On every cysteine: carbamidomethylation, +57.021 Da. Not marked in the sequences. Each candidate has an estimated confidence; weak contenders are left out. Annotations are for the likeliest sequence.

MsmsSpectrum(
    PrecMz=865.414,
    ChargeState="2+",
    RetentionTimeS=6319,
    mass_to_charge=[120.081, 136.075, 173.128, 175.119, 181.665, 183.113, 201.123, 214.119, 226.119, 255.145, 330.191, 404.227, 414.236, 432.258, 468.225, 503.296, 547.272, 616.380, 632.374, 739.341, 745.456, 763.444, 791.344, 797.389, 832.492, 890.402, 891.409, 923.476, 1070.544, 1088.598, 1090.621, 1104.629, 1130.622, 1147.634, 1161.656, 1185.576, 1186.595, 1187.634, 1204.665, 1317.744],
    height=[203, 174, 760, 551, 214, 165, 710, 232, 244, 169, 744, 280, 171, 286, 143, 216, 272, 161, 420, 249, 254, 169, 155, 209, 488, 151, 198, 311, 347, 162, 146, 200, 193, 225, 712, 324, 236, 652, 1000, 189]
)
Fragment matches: imm. F = 120.081; a2 = 173.128; y1 = 175.119; b2-H2O = 183.113; b2 = 201.123; y3 = 404.227; y4 = 503.296; y5 = 616.380; y6 = 763.444; y7 = 923.476; y8 = 1070.544; y9 = 1185.576
Proposed peptide: VTGSAEDFCFLVTQR (0.99)
Modifications: only the fixed ones | Elemental formula: C75H116N20O25S | Cleavages seen: 9 of 14 | From protein: Uncharacterized protein Rv0036c (Rv0036c, P9WM91) | Position in protein: 210-224 | Species: Mycobacterium tuberculosis | Measured neutral mass: 1728.813 Da

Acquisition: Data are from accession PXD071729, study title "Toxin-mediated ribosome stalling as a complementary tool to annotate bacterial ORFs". In terms of species, the sample is from Mycobacterium tuberculosis H37Rv. The peptides come from proteins digested with trypsin. Data acquired on Orbitrap Eclipse.